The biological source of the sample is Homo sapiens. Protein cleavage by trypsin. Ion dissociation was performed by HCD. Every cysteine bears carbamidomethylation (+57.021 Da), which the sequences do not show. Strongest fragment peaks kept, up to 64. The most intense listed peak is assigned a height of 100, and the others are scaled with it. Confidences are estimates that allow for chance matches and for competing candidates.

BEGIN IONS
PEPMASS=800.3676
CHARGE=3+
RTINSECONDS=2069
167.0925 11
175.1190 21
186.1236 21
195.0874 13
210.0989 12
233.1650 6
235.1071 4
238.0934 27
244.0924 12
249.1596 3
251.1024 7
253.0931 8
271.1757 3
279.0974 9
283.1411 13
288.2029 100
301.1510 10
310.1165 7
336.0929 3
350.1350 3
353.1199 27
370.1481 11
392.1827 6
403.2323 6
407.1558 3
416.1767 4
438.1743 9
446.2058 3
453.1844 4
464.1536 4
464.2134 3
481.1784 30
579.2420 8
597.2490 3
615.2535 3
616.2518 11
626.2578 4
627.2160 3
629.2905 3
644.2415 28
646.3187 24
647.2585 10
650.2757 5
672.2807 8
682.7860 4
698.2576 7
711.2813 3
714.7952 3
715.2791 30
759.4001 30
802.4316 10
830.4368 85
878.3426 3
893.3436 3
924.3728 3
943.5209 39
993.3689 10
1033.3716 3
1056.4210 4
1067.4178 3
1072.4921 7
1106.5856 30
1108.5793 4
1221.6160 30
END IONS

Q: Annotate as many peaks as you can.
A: 175.1190 = y1 +R; 288.2029 = y2 +L; 403.2323 = y3 +D; 646.3187 = y5 +NE; 759.4001 = y6 +L; 830.4368 = y7 +A; 943.5209 = y8 +I; 1106.5856 = y9 +Y; 1221.6160 = y10 +D; 238.0934 = b2 +(+43.01)-GH; 353.1199 = b3 +D; 481.1784 = b4 +Q; 644.2415 = b5 +Y; 715.2791 = b6 +A; 878.3426 = b7 +Y; 993.3689 = b8 +D; 647.2585 = b11²⁺ +GKD; 271.1757 = y2-NH3; 629.2905 = y5-NH3; 1072.4921 = y18-H2O²⁺; 464.1536 = b4-NH3; 627.2160 = b5-NH3; 698.2576 = b6-NH3; 1033.3716 = b9-NH3; 210.0989 = a2; 453.1844 = a4; 616.2518 = a5; 186.1236 = int(GK); 235.1071 = int(YA); 244.0924 = int(DQ); 251.1024 = int(YD-CO); 253.0931 = int(HD); 279.0974 = int(YD); 301.1510 = int(DGK); 350.1350 = int(AYD); 392.1827 = int(DYI); 407.1558 = int(DQY); 416.1767 = int(DGKD); 464.2134 = int(YDGK)

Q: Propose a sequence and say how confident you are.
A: (+43.01)-GHDQYAYDGKDYIALNEDLR (almost certain)

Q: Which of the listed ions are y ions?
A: y1, y2, y3, y5, y6, y7, y8, y9 and y10.